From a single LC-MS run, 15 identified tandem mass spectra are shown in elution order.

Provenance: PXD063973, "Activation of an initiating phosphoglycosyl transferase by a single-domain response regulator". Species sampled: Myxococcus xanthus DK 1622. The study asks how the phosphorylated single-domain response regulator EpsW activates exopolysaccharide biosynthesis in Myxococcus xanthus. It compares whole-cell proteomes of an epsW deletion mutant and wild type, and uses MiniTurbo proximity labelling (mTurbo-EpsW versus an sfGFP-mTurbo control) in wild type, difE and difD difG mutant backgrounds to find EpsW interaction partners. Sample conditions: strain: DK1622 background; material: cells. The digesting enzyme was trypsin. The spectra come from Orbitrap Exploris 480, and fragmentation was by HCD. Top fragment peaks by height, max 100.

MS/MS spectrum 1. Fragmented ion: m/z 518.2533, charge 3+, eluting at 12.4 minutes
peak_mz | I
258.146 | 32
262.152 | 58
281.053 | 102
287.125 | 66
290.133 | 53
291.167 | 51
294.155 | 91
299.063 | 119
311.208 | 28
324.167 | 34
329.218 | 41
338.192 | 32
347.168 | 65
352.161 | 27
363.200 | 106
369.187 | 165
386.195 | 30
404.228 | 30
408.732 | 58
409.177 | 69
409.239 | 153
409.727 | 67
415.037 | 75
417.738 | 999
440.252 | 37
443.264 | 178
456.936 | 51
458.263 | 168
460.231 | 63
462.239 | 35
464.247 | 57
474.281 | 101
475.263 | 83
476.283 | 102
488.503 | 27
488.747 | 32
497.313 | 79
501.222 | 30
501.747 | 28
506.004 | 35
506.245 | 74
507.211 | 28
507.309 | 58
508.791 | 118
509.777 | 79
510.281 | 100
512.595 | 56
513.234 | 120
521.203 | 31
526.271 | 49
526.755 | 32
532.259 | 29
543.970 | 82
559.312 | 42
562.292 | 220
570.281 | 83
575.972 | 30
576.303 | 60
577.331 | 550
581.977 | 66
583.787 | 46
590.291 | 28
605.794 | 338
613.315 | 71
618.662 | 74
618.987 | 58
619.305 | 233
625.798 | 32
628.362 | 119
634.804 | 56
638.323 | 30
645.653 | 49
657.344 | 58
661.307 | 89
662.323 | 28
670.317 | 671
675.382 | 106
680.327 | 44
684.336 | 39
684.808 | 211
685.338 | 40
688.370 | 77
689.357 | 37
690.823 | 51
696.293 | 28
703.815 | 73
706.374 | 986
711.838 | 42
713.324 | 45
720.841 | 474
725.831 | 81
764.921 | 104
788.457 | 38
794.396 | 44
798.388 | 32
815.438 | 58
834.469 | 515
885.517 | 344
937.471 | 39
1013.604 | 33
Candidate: ANVEGAAAAHAASEAGR
Probability correct: 90%
What each peak is:
mz,ion
506.245,y11²⁺
570.281,y13²⁺
590.291,y6
625.798,b14²⁺
634.804,y14²⁺
661.307,b15²⁺
684.336,b8
798.388,y8
Another precursor seems to contribute: SLKETLTSR, 2+, precursor 517.80. Ions: y2 262.152, b3 329.218, y3 363.200, b4 458.263, y4 476.283, b5 559.312, y5 577.331, y6 706.374, y7 834.469

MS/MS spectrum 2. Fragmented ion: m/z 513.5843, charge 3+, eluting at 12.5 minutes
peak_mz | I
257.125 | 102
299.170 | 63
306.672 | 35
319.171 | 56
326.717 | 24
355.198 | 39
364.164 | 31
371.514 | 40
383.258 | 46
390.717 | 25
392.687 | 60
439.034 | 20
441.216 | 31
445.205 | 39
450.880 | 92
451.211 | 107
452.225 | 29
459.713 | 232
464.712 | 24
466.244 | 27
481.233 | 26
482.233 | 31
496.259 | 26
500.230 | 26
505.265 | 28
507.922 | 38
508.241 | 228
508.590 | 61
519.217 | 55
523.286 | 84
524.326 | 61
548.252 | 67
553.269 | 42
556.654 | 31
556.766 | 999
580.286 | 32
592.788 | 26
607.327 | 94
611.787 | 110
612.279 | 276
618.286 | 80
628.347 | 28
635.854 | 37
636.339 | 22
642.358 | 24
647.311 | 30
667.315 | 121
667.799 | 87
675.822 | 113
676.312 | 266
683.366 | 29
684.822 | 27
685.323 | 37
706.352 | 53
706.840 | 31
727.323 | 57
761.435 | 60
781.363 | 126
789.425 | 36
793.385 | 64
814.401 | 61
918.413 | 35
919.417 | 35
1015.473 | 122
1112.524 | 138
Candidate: GLQQPPHNNSFSGR
Probability correct: 99%
What each peak is:
mz,ion
257.125,int. QQ
299.170,b3
319.171,y3
459.713,y8²⁺
466.244,y4
508.241,y9²⁺
548.252,y10-NH3²⁺
553.269,y5
556.766,y10²⁺
611.787,y11-H2O²⁺
612.279,y11-NH3²⁺
667.315,y6
675.822,y12-H2O²⁺
676.312,y12-NH3²⁺
684.822,y12²⁺
685.323,y12²⁺ 13C
781.363,y7
918.413,y8
919.417,y8 13C
1015.473,y9
1112.524,y10
Another precursor seems to contribute: GHGISQM(ox)PVVGDDGR, 3+, precursor 514.24. Ions: b5 452.225, y5 519.217, b6 580.286, y6 618.286, b7 727.323, y8 814.401

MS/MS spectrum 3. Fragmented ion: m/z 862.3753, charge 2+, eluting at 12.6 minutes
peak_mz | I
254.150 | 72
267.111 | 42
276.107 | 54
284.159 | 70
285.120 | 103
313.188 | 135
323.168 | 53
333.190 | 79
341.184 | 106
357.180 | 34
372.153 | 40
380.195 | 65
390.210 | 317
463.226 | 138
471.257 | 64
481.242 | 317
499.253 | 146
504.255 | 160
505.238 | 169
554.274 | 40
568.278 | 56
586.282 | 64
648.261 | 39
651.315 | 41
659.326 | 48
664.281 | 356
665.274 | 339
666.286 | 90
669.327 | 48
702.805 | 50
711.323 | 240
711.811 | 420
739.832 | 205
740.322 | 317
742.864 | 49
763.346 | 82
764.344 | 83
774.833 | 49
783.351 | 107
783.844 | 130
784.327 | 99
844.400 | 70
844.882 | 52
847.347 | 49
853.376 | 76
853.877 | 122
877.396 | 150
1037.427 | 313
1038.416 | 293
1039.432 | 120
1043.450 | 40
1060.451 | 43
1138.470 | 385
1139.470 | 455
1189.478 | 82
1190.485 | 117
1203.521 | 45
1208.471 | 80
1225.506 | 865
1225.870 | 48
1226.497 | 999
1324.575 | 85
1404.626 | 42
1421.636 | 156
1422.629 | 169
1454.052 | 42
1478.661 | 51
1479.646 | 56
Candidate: GTSGPVSTC(cam)NVC(cam)NGTGR
Probability correct: 99%
What each peak is:
mz,ion
254.150,int. GPV
284.159,int. PVS
285.120,b4-H2O
333.190,y3
341.184,int. SGPV
390.210,y4
471.257,a6
481.242,b6-H2O
499.253,b6
504.255,y5
568.278,b7-H2O
586.282,b7
664.281,y6
669.327,b8-H2O
702.805,y13-NH3²⁺
711.323,y13²⁺
739.832,y14²⁺
763.346,y7
774.833,y15-NH3²⁺
783.351,y15²⁺
847.347,b9
853.376,p-H2O²⁺
853.877,p-NH3²⁺
877.396,y8
1037.427,y9
1043.450,b11-NH3
1138.470,y10
1139.470,y10 13C
1208.471,y11-NH3
1225.506,y11
1324.575,y12
1404.626,y13-NH3
1421.636,y13
1422.629,y13 13C
1478.661,y14

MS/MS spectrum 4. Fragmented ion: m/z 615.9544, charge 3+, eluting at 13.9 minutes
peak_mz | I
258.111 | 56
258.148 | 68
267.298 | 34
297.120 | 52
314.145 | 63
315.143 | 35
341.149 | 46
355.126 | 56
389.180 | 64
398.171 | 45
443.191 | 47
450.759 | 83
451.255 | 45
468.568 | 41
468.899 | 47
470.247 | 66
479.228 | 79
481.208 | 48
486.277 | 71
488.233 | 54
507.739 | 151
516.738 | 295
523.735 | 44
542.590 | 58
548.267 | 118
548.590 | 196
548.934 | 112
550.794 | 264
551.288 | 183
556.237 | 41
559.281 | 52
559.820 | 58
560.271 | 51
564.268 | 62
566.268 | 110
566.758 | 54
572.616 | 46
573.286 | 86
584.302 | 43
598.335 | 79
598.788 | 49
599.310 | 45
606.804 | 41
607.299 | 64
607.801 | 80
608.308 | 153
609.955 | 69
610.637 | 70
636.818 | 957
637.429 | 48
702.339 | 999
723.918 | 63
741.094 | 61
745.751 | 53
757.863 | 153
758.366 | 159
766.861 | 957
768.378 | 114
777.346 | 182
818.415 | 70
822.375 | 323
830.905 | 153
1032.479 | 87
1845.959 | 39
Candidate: GGAQEMGDEAGREQALAR
Probability correct: 90%
What each peak is:
mz,ion
258.111,int. QE
297.120,b4-NH3
314.145,b4
443.191,b5
450.759,y8²⁺
486.277,y9²⁺
550.794,y10²⁺
599.310,y11-H2O²⁺
608.308,y11²⁺
609.955,p-H2O³⁺
636.818,y12²⁺
702.339,y13²⁺
757.863,y14-H2O²⁺
758.366,y14-H2O²⁺ 13C
766.861,y14²⁺
822.375,y15-NH3²⁺

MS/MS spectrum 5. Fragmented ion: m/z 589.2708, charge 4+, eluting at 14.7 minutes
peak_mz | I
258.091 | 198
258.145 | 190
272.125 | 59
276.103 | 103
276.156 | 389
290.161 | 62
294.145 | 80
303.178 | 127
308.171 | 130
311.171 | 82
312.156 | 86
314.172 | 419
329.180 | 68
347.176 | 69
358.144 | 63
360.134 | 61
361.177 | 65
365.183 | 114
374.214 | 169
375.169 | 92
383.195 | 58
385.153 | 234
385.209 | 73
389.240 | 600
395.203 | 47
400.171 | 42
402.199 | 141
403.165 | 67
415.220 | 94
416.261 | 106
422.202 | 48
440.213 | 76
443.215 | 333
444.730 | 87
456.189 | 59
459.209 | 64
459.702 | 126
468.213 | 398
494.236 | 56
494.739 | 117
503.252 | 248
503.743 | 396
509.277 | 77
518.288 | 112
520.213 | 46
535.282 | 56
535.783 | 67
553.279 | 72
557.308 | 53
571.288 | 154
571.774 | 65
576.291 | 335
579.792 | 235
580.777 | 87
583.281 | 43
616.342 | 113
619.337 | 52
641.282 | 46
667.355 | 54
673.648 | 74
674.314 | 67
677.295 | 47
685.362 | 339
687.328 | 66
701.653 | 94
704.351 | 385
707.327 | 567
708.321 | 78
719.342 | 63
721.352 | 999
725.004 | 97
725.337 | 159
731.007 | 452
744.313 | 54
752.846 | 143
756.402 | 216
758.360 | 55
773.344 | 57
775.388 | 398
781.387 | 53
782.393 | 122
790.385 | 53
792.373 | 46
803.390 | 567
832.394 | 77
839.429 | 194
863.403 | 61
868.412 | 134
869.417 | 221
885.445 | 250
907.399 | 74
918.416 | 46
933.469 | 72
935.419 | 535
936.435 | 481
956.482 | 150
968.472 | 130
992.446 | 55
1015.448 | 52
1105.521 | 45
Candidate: YATVRDDADNQHEGYTTLER
Probability correct: 90%
What each peak is:
mz,ion
383.195,y6-NH3²⁺
518.288,y4
619.337,y5
673.648,y17³⁺
674.314,y11²⁺
707.327,y18³⁺
731.007,y19³⁺
758.360,y13-H2O²⁺
782.393,y6
839.429,y7
968.472,y8
1105.521,y9

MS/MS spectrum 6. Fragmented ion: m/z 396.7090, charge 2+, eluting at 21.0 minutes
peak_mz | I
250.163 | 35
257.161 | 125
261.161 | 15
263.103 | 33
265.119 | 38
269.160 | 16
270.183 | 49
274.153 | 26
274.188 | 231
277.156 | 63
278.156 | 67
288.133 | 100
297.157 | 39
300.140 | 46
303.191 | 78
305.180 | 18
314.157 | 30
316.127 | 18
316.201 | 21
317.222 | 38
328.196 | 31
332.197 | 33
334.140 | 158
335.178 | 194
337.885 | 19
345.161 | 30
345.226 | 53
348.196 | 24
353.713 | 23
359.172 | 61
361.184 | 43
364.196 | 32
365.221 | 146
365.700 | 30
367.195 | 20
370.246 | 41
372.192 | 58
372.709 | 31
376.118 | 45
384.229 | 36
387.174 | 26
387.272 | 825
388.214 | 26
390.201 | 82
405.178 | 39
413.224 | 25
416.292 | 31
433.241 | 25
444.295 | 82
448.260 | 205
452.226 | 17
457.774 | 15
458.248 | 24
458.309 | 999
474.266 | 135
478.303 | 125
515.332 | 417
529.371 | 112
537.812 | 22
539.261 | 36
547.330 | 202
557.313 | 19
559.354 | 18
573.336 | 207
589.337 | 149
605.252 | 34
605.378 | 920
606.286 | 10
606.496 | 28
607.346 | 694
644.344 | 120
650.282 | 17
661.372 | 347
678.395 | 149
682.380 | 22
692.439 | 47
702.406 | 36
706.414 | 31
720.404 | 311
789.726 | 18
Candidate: MNVLGMK
Probability correct: 90%
What each peak is:
mz,ion
278.156,y2
335.178,y3
345.161,b3
448.260,y4
458.248,b4
547.330,y5
644.344,y6-NH3
661.372,y6

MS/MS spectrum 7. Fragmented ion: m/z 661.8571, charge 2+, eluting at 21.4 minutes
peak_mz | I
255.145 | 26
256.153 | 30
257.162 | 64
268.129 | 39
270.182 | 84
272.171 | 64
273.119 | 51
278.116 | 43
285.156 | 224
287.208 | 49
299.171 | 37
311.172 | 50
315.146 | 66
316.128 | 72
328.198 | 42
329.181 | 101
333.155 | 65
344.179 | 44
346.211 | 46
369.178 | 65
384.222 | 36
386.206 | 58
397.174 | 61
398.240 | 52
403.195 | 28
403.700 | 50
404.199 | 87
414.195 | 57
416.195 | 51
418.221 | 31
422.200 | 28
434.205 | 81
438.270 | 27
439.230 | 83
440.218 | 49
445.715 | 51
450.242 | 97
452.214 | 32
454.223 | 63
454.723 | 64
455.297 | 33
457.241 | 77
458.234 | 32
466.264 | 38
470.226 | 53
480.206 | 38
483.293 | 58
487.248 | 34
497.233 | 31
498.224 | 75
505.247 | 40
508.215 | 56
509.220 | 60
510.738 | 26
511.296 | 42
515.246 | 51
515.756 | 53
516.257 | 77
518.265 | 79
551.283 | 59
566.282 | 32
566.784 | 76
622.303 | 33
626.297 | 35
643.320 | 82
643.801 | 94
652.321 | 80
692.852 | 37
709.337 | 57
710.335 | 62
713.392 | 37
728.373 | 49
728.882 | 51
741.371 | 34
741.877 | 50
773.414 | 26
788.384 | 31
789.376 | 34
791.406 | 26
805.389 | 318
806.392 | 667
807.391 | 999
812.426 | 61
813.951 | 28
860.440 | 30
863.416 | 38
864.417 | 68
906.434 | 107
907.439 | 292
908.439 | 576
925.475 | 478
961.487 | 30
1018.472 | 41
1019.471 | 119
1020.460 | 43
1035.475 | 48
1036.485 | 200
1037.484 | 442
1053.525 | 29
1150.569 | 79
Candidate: VGLQPDEVNVPR
Probability correct: 90%
What each peak is:
mz,ion
255.145,y2-NH3
270.182,b3
272.171,y2
398.240,b4
454.723,y8-NH3²⁺
518.265,y9-H2O²⁺
713.392,y6
908.439,y8-NH3
925.475,y8
1053.525,y9
Another precursor seems to contribute: GNLETPSLSMDR, 2+, precursor 660.32. Ions: b3 285.156, b4 414.195, y4 508.215, b5 515.246, y7 805.389, y8 906.434, y9 1035.475

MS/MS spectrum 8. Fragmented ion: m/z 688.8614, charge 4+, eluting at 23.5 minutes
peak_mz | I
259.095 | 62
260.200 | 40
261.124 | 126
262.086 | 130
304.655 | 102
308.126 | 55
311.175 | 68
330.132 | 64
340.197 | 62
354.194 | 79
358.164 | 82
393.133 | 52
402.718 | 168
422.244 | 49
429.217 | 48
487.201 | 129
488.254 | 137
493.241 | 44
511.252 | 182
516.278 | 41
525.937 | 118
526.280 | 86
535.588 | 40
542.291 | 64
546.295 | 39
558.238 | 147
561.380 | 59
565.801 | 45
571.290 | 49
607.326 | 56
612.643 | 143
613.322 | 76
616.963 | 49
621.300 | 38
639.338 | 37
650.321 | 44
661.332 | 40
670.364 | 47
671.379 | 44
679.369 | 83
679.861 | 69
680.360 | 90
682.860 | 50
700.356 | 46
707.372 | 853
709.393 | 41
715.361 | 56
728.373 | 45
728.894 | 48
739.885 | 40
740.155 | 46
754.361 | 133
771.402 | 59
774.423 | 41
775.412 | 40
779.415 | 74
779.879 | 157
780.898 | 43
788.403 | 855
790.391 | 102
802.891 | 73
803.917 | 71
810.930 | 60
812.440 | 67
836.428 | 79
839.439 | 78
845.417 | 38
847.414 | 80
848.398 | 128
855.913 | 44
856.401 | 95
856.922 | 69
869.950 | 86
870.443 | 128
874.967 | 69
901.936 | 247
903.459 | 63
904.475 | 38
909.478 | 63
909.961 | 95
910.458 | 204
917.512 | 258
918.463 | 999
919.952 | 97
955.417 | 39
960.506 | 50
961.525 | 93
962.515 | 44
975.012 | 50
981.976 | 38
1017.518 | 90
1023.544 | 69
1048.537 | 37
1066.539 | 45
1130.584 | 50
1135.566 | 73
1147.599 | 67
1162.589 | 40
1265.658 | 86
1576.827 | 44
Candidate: TPSPAGPVPIPYPNVAQSSDTDKGTKK
Probability correct: 90%
What each peak is:
mz,ion
261.124,int. PY
422.244,int. PAGPV
493.241,b6-H2O
511.252,b6
525.937,y15³⁺
561.380,y5
571.290,int. PYPNV
612.643,y17³⁺
639.338,y25⁴⁺
682.860,y13²⁺
707.372,b8
739.885,y14²⁺
779.879,y15-NH3²⁺
788.403,y15²⁺
869.950,y16²⁺
909.961,y17-NH3²⁺
910.458,y17-NH3²⁺ 13C
917.512,b10
918.463,y17²⁺
975.012,y18²⁺
1023.544,y19²⁺
1048.537,y10-H2O
1066.539,y10
1265.658,y12

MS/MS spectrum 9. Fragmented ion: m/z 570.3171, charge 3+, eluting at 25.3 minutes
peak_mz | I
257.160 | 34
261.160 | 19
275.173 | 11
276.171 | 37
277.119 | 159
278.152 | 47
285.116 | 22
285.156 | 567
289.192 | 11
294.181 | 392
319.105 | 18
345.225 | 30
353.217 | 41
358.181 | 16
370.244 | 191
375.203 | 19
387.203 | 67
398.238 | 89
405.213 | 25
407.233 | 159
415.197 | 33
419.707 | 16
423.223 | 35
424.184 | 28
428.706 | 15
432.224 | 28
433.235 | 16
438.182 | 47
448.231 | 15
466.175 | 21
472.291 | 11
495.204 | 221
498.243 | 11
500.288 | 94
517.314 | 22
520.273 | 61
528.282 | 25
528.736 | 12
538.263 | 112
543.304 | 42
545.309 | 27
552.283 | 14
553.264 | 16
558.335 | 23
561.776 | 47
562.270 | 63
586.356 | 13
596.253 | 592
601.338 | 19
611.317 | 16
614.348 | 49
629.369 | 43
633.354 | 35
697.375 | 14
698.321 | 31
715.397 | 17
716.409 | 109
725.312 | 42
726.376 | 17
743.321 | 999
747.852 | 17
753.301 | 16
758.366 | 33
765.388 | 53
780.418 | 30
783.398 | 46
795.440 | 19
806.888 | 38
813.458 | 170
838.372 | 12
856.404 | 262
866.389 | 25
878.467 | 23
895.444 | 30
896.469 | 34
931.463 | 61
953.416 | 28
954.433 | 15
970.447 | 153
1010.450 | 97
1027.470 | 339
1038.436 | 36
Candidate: GPTGTVVGGGLPSANVGLR
Probability correct: 90%
What each peak is:
mz,ion
345.225,y3
407.233,y8²⁺
558.335,y5
629.369,y6
716.409,y7
726.376,b9
765.388,b10-H2O
783.398,b10
795.440,y8-H2O
813.458,y8
878.467,b11-H2O
896.469,b11

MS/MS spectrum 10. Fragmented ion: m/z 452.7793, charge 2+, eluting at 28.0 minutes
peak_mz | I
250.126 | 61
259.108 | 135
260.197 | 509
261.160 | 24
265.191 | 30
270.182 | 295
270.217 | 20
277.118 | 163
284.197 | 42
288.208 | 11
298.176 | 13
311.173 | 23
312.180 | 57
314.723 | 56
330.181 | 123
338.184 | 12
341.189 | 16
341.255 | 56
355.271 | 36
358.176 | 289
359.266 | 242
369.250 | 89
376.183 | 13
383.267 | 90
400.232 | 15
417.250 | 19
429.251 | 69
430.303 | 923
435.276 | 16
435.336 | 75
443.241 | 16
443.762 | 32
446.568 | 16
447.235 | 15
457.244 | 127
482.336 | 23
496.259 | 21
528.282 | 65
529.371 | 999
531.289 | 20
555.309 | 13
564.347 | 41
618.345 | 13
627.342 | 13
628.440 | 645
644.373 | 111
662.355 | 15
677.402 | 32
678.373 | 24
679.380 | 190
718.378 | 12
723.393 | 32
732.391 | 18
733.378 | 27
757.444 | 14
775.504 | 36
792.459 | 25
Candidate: EFVVAVLK
Probability correct: 99%
What each peak is:
mz,ion
259.108,b2-H2O
260.197,y2
265.191,y5²⁺
270.182,int. VVA
277.118,b2
284.197,int. AVL
314.723,y6²⁺
341.255,y3-H2O
358.176,b3-H2O
359.266,y3
369.250,int. VVAV
376.183,b3
383.267,int. VAVL
417.250,int. FVVA
430.303,y4
457.244,b4-H2O
528.282,b5-H2O
529.371,y5
628.440,y6
775.504,y7

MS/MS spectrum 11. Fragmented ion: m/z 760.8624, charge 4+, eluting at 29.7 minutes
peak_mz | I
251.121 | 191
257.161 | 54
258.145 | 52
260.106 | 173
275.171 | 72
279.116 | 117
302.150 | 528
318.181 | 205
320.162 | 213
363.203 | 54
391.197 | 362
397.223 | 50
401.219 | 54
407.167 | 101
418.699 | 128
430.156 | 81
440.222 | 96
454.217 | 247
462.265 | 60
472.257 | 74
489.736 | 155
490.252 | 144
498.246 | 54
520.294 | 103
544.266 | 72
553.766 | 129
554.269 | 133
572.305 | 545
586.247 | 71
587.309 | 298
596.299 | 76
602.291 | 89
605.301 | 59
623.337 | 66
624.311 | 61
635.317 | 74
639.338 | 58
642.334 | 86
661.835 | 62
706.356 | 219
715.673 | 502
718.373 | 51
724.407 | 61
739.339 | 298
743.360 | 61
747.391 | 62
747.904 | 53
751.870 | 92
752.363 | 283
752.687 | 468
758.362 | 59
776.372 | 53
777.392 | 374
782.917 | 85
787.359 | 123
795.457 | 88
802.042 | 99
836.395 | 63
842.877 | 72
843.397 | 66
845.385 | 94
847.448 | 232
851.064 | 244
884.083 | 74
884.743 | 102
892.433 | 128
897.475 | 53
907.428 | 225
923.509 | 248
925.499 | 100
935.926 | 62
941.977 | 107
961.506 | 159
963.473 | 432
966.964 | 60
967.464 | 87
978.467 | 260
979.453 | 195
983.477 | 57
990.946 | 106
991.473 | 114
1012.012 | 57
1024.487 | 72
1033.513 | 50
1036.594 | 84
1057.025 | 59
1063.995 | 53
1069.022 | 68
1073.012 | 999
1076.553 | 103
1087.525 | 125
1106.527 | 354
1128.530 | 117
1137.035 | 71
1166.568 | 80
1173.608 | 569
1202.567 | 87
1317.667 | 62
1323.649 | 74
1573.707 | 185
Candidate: ATFAVFMQPDNDMHLRPPEGVDPAEQK
Probability correct: 99%
What each peak is:
mz,ion
257.161,y2-H2O
258.145,y2-NH3
275.171,y2
302.150,b3-H2O
318.181,int. FAV
320.162,b3
363.203,a4
391.197,b4
472.257,b5-H2O
572.305,y5
661.835,y12²⁺
715.673,y19³⁺
718.373,y13²⁺
752.363,b20³⁺
758.362,y20³⁺
802.042,y21³⁺
851.064,y22³⁺
884.083,y23³⁺
966.964,y17²⁺
967.464,y17²⁺ 13C
1024.487,y18²⁺
1063.995,y19-H2O²⁺
1073.012,y19²⁺
1128.530,y20-NH3²⁺
1137.035,y20²⁺
1166.568,y11
1202.567,y21²⁺
Another precursor seems to contribute: AAATHATDPAAQPLWAADIMTR, 3+, precursor 760.38. Ions: y4 520.294, b7 624.311, y5 635.317, y6 706.356, b8 739.339, y7 777.392, b9 836.395, b10 907.428, y8 963.473, b11 978.467, y9 1076.553, b12 1106.527, y10 1173.608

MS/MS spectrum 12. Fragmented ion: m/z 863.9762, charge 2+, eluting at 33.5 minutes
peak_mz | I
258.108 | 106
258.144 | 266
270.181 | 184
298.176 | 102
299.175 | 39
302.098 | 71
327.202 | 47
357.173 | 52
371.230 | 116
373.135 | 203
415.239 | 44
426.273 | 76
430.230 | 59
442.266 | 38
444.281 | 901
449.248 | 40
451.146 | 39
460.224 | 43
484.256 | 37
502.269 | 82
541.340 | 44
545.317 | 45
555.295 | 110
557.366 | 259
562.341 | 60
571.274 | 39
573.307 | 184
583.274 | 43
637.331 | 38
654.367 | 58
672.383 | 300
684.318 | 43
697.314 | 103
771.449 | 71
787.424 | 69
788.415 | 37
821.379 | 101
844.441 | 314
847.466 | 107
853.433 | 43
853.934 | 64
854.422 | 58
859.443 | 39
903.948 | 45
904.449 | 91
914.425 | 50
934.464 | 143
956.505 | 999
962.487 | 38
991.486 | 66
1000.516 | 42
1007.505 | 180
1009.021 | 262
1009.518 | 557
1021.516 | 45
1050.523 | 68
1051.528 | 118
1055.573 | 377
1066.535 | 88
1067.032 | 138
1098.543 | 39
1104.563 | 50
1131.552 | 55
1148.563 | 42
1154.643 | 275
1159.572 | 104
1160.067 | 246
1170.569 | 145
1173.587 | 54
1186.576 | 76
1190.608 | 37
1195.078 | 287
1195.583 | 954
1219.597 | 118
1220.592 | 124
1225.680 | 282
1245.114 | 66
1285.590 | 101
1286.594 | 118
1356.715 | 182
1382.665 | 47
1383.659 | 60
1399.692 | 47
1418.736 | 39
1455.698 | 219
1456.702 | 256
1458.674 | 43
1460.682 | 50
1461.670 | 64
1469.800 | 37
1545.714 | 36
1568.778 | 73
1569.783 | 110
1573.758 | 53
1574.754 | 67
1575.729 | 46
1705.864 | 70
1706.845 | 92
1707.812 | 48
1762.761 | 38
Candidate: TGVLMAVVPGNAELDLK
Probability correct: 90%
What each peak is:
mz,ion
258.144,b3
371.230,b4
415.239,int. VLMA
430.230,y8²⁺
484.256,b5-H2O
502.269,b5
555.295,b6-H2O
573.307,b6
654.367,b7-H2O
771.449,b8
956.505,y9
1055.573,y10
1154.643,y11
1225.680,y12
1356.715,y13
1469.800,y14
Another precursor seems to contribute: VVAGEDPITHLGLDYYGDDLPLSK, 3+, precursor 863.10. Ions: b3 270.181, b4 327.202, y4 444.281, y5 557.366, b6 571.274, y7 787.424, y8 844.441, y9 1007.505, y10 1170.569, y11 1285.590, y13 1455.698, y14 1568.778

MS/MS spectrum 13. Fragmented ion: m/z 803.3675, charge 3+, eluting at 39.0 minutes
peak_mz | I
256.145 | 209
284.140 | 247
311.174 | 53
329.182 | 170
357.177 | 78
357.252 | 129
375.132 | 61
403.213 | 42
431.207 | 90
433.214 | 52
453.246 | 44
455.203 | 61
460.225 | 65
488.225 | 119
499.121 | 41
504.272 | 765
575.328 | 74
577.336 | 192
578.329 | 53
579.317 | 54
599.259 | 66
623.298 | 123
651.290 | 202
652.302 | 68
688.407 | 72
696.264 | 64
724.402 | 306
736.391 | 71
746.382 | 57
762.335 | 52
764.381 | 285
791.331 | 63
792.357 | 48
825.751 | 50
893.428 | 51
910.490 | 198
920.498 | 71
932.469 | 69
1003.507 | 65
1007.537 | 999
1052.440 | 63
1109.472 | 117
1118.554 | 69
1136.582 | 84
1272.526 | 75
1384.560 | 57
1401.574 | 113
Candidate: GEGIMSSQFDGYEPWFGYIPK
Probability correct: 99%
What each peak is:
mz,ion
256.145,int. PW-CO
284.140,int. PW
329.182,a4
357.177,b4
357.252,y3
431.207,int. PWF
460.225,a5
488.225,b5
504.272,y8²⁺
577.336,y5
724.402,y6
764.381,int. PWFGYI
910.490,y7
1007.537,y8
1052.440,b10
1109.472,b11
1118.554,y9-H2O
1136.582,y9
1272.526,b12
1384.560,b13-NH3
1401.574,b13

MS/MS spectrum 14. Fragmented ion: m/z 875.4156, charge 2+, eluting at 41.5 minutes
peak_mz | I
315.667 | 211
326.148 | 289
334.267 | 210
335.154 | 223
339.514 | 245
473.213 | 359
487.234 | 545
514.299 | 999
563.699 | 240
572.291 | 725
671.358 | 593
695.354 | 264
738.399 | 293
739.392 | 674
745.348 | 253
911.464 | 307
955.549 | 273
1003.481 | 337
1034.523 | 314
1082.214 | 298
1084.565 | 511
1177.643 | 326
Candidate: ALC(cam)QVVVQWMEATSQ
Probability correct: 90%
What each peak is:
mz,ion
335.154,y3
473.213,b4
487.234,int. C(cam)QVV
572.291,b5
671.358,b6
1084.565,b9

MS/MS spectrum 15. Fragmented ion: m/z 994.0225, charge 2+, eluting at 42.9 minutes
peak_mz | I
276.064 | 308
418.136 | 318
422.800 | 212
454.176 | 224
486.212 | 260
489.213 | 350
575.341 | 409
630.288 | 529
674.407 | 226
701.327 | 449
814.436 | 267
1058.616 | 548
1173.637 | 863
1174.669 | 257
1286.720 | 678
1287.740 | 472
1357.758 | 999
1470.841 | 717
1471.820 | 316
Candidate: AAC(cam)DVLALDGVDLVISDLK
Probability correct: 90%
What each peak is:
mz,ion
276.064,int. C(cam)D
418.136,b4
575.341,y5
630.288,b6
674.407,y6
701.327,b7
1058.616,y10
1173.637,y11
1286.720,y12
1357.758,y13
1470.841,y14